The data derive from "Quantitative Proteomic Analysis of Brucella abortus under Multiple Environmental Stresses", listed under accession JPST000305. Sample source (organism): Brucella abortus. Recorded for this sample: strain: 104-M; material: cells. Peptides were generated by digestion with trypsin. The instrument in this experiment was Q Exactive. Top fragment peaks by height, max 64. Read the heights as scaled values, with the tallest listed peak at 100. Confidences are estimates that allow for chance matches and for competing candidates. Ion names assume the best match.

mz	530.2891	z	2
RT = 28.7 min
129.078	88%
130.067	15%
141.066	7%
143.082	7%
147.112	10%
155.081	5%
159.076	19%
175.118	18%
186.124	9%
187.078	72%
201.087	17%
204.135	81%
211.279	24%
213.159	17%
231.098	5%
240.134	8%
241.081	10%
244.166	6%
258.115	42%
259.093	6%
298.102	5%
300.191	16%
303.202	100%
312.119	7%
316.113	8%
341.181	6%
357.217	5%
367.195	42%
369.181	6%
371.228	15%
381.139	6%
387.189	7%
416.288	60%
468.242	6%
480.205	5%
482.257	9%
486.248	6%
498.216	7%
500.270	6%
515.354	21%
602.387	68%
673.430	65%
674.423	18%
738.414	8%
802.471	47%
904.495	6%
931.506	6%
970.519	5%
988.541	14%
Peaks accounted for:
internal AS-H2O 141.066
y1+ 147.112
internal AS 159.076
y2-H2O+ 186.124
internal EA 201.087
y2+ 204.135
internal VI 213.159
internal EE-CO 231.098
internal EE-H2O 241.081
internal EE 259.093
internal GEE-H2O 298.102
internal SVI 300.191
y3+ 303.202
internal GEE 316.113
internal ASVI 371.228
internal EASV 387.189
y4+ 416.288
y10-NH3++ 486.248
y5+ 515.354
y6+ 602.387
y7+ 673.430
y8+ 802.471
y9+ 931.506
y10-H2O+ 970.519
y10+ 988.541
Candidate peptides:
1) AGEEASVIVGK: 99%
Error: +2.7 ppm | Backbone bonds with an ion: 10 of 10 | Source protein: Chaperonin GroEL (groEL, P0CB35) | Protein positions: 457-467 | Termini: one end was not made by the enzyme